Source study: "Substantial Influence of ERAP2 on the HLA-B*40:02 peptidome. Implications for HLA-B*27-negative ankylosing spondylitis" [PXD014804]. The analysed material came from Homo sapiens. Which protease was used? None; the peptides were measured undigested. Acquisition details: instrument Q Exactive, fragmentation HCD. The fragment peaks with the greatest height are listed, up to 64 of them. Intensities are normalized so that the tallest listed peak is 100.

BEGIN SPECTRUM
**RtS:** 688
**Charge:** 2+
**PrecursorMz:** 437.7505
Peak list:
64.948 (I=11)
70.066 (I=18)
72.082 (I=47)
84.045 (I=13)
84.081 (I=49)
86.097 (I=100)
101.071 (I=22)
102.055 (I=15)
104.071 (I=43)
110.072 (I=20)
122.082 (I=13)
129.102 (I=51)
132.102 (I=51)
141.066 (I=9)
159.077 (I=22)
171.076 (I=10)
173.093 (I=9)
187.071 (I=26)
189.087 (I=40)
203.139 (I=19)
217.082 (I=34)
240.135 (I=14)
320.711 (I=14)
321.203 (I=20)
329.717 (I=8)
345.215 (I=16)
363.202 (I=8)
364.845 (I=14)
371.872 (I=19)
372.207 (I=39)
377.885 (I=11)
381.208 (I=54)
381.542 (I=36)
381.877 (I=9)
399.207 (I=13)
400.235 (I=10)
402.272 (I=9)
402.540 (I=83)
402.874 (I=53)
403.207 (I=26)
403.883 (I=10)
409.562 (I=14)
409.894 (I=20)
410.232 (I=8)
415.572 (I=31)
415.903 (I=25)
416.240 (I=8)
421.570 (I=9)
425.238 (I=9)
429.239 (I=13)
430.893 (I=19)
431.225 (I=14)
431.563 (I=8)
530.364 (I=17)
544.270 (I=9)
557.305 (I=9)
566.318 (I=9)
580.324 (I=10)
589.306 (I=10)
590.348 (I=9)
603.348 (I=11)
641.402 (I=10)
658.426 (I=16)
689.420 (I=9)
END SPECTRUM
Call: SEQKAKAL
Certainty: 0.90
PTMs: none | Chemical formula: C37H67N11O13 | Error: -6.3 ppm | Bonds covered: 6 of 7 | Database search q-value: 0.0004 | Source protein: Uridine-cytidine kinase 2 (UCK2, Q9BZX2) | Residues: 70-77 | Organism: Homo sapiens | Neutral mass: 873.486 Da | Stretches of unproven order: S1-E2
Assignments: 86.097 = immonium L/I; 132.102 = y1; 84.081 = immonium K-NH3; 189.087 = a2; 372.207 = b7++; 217.082 = b2; 101.071 = immonium Q; 321.203 = y6-NH3++; 203.139 = y2; 530.364 = y5; 658.426 = y6; 102.055 = immonium E; 84.045 = immonium E-H2O; 429.239 = prec-NH3++; 641.402 = y6-NH3; 402.272 = y4; 544.270 = b5; 329.717 = y6++; 363.202 = b7-H2O++